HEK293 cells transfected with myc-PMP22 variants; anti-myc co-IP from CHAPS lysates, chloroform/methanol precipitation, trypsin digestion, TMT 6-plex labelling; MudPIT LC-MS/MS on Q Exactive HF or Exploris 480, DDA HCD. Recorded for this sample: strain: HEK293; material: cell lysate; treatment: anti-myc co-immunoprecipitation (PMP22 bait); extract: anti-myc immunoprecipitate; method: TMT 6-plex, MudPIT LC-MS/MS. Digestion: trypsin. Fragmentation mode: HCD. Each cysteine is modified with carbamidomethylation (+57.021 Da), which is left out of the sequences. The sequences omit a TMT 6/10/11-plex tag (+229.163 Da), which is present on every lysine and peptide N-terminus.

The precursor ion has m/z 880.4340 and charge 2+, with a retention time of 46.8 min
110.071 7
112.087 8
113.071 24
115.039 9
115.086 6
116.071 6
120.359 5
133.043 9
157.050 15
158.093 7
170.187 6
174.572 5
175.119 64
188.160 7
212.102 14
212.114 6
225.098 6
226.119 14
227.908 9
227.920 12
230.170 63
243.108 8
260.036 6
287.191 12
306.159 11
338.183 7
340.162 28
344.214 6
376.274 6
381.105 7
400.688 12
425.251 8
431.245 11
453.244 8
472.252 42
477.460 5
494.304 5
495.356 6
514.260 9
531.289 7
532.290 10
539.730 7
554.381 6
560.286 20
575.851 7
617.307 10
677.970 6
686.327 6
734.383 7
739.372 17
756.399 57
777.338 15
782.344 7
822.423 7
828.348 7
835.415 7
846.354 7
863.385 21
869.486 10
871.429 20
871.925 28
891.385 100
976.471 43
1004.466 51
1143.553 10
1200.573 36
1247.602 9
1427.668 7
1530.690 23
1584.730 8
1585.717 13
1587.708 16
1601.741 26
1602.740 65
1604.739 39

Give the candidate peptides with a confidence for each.
1) GGSEGCNIPQNIER: firm

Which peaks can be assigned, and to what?
175.119 [y1+ +R] | 531.289 [y4+ +NIE] | 756.399 [y6+ +PQ] | 869.486 [y7+ +I] | 1143.553 [y9+ +CN] | 1200.573 [y10+ +G] | 287.191 [b1+ +G] | 344.214 [b2+ +G] | 431.245 [b3+ +S] | 560.286 [b4+ +E] | 617.307 [b5+ +G] | 777.338 [b6+ +C] | 891.385 [b7+ +N] | 1004.466 [b8+ +I] | 158.093 [y1-NH3+] | 514.260 [y4-NH3+] | 739.372 [y6-NH3+] | 532.290 [a4+] | 863.385 [a7+] | 976.471 [a8+] | 871.429 [precursor-H2O++] | 871.925 [precursor-NH3++] | 226.119 [int. PQ] | 243.108 [int. QN] | 340.162 [int. PQN] | 453.244 [int. NIPQ] | 112.087 [immonium R-NH3] | 133.043 [immonium C(cam)] | 230.170 [intact tag]

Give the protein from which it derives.
E3 ubiquitin-protein ligase HERC2 (HERC2, O95714), residues 3188 to 3201.

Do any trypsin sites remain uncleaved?
None were missed.

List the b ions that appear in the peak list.
b1, b2, b3, b4, b5, b6, b7 and b8.